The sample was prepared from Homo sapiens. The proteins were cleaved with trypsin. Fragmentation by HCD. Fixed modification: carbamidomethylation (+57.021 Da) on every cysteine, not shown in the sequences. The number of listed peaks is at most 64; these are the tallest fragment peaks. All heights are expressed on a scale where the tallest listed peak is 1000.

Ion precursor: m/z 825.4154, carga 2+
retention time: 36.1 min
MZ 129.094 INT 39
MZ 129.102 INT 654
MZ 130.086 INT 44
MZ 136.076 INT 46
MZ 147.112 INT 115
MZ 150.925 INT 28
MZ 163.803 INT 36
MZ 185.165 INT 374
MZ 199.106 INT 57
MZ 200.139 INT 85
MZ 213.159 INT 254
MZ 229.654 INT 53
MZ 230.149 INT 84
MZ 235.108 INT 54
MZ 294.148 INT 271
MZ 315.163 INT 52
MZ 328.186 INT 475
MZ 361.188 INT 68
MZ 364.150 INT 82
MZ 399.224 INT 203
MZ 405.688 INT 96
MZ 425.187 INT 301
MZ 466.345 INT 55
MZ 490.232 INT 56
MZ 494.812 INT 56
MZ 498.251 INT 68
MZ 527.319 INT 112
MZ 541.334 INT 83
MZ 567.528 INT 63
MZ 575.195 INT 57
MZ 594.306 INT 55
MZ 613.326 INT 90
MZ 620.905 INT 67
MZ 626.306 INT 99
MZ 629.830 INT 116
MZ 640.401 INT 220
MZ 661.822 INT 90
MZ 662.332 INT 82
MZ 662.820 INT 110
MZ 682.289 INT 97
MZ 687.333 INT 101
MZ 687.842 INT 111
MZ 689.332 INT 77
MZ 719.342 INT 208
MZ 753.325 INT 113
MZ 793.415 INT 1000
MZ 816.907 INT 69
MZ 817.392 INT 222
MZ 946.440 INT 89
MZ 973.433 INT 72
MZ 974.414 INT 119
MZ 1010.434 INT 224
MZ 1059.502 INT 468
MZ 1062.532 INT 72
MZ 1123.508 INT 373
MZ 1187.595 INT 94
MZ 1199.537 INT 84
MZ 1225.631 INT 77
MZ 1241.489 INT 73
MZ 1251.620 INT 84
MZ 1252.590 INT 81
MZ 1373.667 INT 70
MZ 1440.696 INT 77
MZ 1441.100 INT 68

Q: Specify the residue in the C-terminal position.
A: K, that is, lysine.

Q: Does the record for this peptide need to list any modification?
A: Yes: oxidation on M13.

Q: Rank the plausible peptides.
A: LVDAKLEQAQEMM[+15.9949]K
Match confidence: very high, 98%

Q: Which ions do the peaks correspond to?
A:
- 147.112: y(1) +K
- 294.148: y(2) +M[+15.9949]
- 425.187: y(3) +M
- 682.289: y(5) +QE
- 753.325: y(6) +A
- 1010.434: y(8) +EQ
- 1123.508: y(9) +L
- 626.306: y(10) 2+ +K
- 661.822: y(11) 2+ +A
- 719.342: y(12) 2+ +D
- 213.159: b(2) +LV
- 328.186: b(3) +D
- 399.224: b(4) +A
- 527.319: b(5) +K
- 640.401: b(6) +L
- 1225.631: b(11)
- 613.326: b(11) 2+
- 129.102: y(1)-H2O
- 130.086: y(1)-NH3
- 230.149: y(2)-CH4SO
- 361.188: y(3)-CH4SO
- 490.232: y(4)-CH4SO
- 594.306: y(10)-CH4SO 2+
- 629.830: y(11)-CH4SO 2+
- 1373.667: y(12)-CH4SO
- 185.165: a(2)
- 793.415: precursor-CH4SO 2+
- 816.907: precursor-NH3 2+
- 200.139: int. AK
- 315.163: int. DAK